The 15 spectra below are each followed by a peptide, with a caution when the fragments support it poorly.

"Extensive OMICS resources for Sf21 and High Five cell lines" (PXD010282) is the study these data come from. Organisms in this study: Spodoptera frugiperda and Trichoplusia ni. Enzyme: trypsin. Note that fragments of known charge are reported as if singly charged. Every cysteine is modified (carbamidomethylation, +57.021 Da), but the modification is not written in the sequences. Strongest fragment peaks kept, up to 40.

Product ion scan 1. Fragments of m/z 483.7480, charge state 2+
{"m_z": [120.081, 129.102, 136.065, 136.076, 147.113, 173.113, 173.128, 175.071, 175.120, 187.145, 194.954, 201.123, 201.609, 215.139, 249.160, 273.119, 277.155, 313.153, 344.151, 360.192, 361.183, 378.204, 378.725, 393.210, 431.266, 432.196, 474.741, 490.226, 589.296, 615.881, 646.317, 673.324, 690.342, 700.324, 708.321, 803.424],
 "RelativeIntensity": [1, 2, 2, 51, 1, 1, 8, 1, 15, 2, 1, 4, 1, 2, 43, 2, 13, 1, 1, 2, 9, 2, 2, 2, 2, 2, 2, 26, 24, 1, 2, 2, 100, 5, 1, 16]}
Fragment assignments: 175.120 = y1, 361.183 = y3, 490.226 = y4, 589.296 = y5, 690.342 = y6, 803.424 = y7, 277.155 = b2, 378.204 = b3, 273.119 = y2-NH3, 393.210 = y7-H2O²⁺, 360.192 = b3-H2O, 249.160 = a2, 474.741 = precursor-H2O²⁺, 173.128 = internal TV-CO, 187.145 = internal LT-CO, 201.123 = internal TV, 215.139 = internal LT, 136.076 = imm Y
Best candidate: YLTVEADR (99%)
Modifications: none
From protein: Proteasome activator complex subunit 4B-like (LOC113498779, A0A7E5W289)

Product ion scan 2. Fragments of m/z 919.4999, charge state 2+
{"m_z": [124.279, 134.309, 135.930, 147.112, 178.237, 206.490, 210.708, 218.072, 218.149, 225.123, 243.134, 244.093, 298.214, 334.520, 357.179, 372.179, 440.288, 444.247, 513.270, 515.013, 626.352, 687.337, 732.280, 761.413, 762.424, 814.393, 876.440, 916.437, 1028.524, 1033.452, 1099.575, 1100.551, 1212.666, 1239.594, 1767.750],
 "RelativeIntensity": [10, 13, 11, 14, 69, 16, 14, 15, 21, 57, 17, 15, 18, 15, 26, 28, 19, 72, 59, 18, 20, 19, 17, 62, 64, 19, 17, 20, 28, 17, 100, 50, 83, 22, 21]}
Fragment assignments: 147.112 = y1, 218.149 = y2, 444.247 = y4, 687.337 = y6, 1028.524 = y9, 1099.575 = y10, 1212.666 = y11, 513.270 = b6, 626.352 = b7, 298.214 = internal AII
Best candidate: AAIADAIIALVEENPEAK (90%)
Modifications: none
From protein: Coatomer subunit gamma (LOC113502389, A0A7E5WGA9)

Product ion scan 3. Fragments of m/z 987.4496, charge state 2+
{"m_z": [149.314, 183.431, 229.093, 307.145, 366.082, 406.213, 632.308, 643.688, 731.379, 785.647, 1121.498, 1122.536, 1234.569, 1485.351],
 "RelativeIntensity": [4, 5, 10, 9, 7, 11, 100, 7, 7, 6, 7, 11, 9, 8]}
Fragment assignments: 307.145 = y2, 406.213 = y3, 632.308 = y5, 731.379 = y6, 229.093 = b2
Best candidate: NNYSNFISSSEVPEVCK (90%)
Modifications: only the fixed ones
From protein: Ribonuclease (LOC113497958, A0A7E5VZ87)

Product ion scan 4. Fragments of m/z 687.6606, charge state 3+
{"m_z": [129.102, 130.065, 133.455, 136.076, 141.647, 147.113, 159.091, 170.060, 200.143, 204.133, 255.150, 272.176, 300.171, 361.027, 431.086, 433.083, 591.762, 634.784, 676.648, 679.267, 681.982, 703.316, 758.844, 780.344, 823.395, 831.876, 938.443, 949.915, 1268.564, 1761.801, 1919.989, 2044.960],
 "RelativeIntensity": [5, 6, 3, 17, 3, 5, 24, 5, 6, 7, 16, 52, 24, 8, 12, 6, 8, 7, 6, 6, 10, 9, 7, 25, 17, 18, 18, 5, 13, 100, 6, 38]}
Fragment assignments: 147.113 = y1, 204.133 = y2, 1268.564 = y10, 634.784 = y10²⁺, 703.316 = y11²⁺, 831.876 = y13²⁺, 1761.801 = y14, 300.171 = b2, 129.102 = y1-H2O, 758.844 = y12-NH3²⁺, 272.176 = a2, 681.982 = precursor-NH3³⁺, 136.076 = imm Y, 159.091 = imm W
Best candidate: WLVEQHTEEREEQYGK (90%)
Modifications: none
From protein: Myotubularin-related protein 9 (LOC113492826, A0A7E5VDH7)

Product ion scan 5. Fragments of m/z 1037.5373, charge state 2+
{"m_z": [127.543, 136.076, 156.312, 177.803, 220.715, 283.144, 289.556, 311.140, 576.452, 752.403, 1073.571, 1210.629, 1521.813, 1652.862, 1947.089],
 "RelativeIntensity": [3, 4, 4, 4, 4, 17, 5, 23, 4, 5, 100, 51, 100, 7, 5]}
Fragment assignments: 1073.571 = y9, 1210.629 = y10, 1521.813 = y13, 311.140 = b2, 752.403 = y13-H2O²⁺, 283.144 = a2, 136.076 = imm Y
Best candidate: FYLEPTIHPTEIMVIDR (90%)
Modifications: none
From protein: Phosphatidylinositol-3-phosphatase SAC1 (LOC113494355, A0A7E5VJJ6)

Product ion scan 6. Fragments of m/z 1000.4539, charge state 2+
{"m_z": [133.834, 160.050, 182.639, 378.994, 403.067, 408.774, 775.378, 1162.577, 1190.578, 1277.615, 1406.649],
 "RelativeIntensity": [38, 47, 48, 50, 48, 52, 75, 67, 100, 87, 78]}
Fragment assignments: 775.378 = b6, 1190.578 = b10, 1277.615 = b11, 1406.649 = b12, 1162.577 = a10
Best candidate: RFINEDQTSVSEGM(+15.99)NVGT (60%)

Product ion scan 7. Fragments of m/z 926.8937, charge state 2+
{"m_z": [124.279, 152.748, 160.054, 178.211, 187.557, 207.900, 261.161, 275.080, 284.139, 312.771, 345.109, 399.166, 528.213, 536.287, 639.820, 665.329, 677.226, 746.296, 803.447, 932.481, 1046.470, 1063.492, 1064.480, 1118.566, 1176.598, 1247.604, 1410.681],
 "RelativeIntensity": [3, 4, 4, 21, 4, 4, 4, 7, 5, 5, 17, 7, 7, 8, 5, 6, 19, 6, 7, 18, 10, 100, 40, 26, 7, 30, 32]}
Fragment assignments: 261.161 = y2, 536.287 = y4, 665.329 = y5, 1063.492 = y8, 1247.604 = y10, 677.226 = b6, 1046.470 = y8-NH3, 284.139 = internal PW, 399.166 = internal PWD, 528.213 = internal PWDE
Best candidate: SDECNAIPWDEFQNK (90%)
Modifications: only the fixed ones

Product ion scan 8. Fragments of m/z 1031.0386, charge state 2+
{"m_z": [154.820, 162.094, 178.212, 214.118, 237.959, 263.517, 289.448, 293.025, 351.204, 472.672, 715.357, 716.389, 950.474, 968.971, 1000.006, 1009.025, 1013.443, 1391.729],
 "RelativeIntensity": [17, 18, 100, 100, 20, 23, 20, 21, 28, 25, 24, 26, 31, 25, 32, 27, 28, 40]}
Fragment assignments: 351.204 = y3, 950.474 = y8, 1391.729 = y12, 214.118 = b2
Best candidate: VNVEDLSQLLAYHEVFGK (60%)

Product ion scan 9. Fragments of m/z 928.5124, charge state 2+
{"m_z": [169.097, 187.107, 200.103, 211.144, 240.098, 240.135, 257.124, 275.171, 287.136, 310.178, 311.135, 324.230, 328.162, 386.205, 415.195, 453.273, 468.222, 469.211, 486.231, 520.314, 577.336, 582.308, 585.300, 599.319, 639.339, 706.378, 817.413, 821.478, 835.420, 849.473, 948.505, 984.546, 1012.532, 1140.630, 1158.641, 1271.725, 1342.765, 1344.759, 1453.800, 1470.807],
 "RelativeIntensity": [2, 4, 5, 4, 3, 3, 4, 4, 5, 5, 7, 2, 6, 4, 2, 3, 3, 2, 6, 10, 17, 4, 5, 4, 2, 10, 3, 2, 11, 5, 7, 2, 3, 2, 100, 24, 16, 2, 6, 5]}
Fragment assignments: 310.178 = y2, 520.314 = y4, 577.336 = y5, 706.378 = y6, 835.420 = y7, 948.505 = y8, 1158.641 = y10, 1271.725 = y11, 1342.765 = y12, 187.107 = b2, 386.205 = b4, 585.300 = b6, 817.413 = y7-H2O, 1140.630 = y10-H2O, 1453.800 = y13-NH3, 169.097 = b2-H2O, 240.135 = b3-H2O, 200.103 = internal AQ, 211.144 = internal LP, 257.124 = internal QQ, 287.136 = internal SAQ, 324.230 = internal LPL, 328.162 = internal AQQ, 415.195 = internal SAQQ, 453.273 = internal PLIE, 639.339 = internal PLIEEG
Best candidate: VSAQQALPLIEEGPLYK (99%)
Modifications: none
From protein: CDK-activating kinase assembly factor MAT1 (LOC113499156, A0A7E5W3V7)

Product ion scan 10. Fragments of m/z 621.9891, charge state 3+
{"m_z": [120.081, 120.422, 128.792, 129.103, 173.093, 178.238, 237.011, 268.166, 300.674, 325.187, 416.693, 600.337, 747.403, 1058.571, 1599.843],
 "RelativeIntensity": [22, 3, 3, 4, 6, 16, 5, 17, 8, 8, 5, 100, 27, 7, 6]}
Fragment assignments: 600.337 = y5, 300.674 = y5²⁺, 747.403 = y6, 173.093 = b2, 129.103 = y1-H2O, 1058.571 = y9-NH3, 268.166 = b3-H2O, 325.187 = internal PVQ, 120.081 = imm F
Best candidate: ATLMSEGVTNLFPVQEK (60%)

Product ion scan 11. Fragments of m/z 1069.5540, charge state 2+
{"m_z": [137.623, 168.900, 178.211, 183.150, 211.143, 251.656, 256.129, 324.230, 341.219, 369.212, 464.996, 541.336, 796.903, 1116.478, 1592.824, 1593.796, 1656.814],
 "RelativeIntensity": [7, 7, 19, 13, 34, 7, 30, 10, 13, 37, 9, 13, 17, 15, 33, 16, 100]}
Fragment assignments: 541.336 = y5, 1656.814 = y15, 256.129 = b3, 369.212 = b4, 1592.824 = y15-CH4SO, 341.219 = a4, 183.150 = internal PI-CO, 211.143 = internal PI, 324.230 = internal PII
Best candidate: SAPIIPPMVNPFDAM(+15.99)PPSLK (35%); alternatively SAPIIPPM(+15.99)VNPFDAMPPSLK (25%)
The doubt is over which residue is modified.

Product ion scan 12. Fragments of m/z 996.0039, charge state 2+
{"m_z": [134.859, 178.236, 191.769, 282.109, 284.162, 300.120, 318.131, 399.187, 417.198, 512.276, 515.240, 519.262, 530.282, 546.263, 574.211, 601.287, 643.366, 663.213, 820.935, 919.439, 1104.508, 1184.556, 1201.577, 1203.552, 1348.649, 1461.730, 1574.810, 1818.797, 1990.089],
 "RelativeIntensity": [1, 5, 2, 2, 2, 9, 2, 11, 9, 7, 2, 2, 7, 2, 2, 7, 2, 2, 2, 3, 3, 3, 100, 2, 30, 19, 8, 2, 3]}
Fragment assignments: 519.262 = y5, 919.439 = y9, 1104.508 = y11, 1201.577 = y12, 601.287 = y12²⁺, 1348.649 = y13, 1461.730 = y14, 1574.810 = y15, 318.131 = b3, 417.198 = b4, 530.282 = b5, 643.366 = b6, 515.240 = y10-H2O²⁺, 1184.556 = y12-NH3, 300.120 = b3-H2O, 399.187 = b4-H2O, 512.276 = b5-H2O
Best candidate: DTTVLLFPGQGSQQVGMGR (90%)
Modifications: none
From protein: Probable malonyl-CoA-acyl carrier protein transacylase, mitochondrial (LOC113500975, A0A7E5WAP3)

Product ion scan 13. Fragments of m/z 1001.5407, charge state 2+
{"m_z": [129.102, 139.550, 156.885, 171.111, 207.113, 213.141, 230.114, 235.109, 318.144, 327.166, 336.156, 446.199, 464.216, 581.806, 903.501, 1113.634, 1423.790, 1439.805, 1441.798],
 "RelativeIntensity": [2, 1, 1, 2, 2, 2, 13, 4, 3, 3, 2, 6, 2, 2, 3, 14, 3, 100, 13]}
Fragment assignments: 903.501 = y7, 1113.634 = y9, 1439.805 = y12, 235.109 = b2, 336.156 = b3, 464.216 = b4, 318.144 = b3-H2O, 446.199 = b4-H2O, 207.113 = a2, 230.114 = internal TQ, 327.166 = internal PQT
Best candidate: AYTQVPQTPLYTHTLLR (90%)
Modifications: none
From protein: non-specific serine/threonine protein kinase (LOC113498486, A0A7E5W1Y6)

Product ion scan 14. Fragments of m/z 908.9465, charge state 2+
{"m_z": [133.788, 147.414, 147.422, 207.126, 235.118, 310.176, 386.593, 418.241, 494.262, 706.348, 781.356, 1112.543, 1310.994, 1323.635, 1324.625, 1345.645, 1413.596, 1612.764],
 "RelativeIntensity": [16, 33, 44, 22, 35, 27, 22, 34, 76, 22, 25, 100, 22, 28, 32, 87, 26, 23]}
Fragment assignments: 310.176 = y2, 494.262 = y4, 1345.645 = y12, 706.348 = b7, 1323.635 = b13
Best candidate: AAVETPHPGVSYNPSYK (90%)
Modifications: none
From protein: Ribosome biogenesis protein NOP53 (LOC113499231, A0A7E5W4J8)

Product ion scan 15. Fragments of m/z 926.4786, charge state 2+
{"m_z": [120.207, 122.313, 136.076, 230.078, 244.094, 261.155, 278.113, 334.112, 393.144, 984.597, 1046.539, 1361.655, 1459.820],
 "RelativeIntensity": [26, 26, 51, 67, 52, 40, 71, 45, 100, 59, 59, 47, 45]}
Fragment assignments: 261.155 = y2, 984.597 = y9, 1459.820 = y13, 230.078 = b2, 393.144 = b3, 136.076 = imm Y
Best candidate: NDYAEQFPSVTLILNK (90%)
Modifications: none